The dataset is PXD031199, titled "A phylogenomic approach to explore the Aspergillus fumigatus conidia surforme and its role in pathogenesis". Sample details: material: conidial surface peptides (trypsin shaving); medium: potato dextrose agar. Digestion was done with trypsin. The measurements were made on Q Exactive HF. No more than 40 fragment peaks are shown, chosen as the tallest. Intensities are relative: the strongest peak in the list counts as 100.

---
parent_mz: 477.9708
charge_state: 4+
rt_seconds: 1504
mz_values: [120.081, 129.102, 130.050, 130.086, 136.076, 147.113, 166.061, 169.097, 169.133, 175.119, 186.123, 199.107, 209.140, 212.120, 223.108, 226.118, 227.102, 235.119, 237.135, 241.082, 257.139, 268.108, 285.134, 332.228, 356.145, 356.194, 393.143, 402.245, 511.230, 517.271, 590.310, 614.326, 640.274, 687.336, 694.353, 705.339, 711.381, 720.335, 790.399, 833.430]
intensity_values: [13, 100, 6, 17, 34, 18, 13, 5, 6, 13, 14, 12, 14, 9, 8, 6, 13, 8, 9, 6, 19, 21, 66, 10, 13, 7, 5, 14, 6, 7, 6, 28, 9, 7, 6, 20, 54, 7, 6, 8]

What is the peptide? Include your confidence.
FHPEEEGSYKDEEGKK
Reliability: firm, 99%
Alternatives: none close

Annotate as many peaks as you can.
120.081 [immonium F]; 129.102 [y1-H2O]; 130.086 [y1-NH3]; 136.076 [immonium Y]; 147.113 [y1]; 257.139 [a2]; 285.134 [b2]; 332.228 [y3]; 356.145 [internal-PEE]; 511.230 [b4]; 590.310 [y5]; 640.274 [b5]; 687.336 [y6-H2O]; 705.339 [y6]; 833.430 [y7]

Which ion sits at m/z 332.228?
You are looking at y3 at m/z 332.228, which corresponds to the last 3 residues (GKK), charge 1+.

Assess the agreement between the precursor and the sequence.
+0.2 ppm, based on a calculated m/z of 477.9707.

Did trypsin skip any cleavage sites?
The enzyme failed to cut after K10 and K15, giving a count of 2.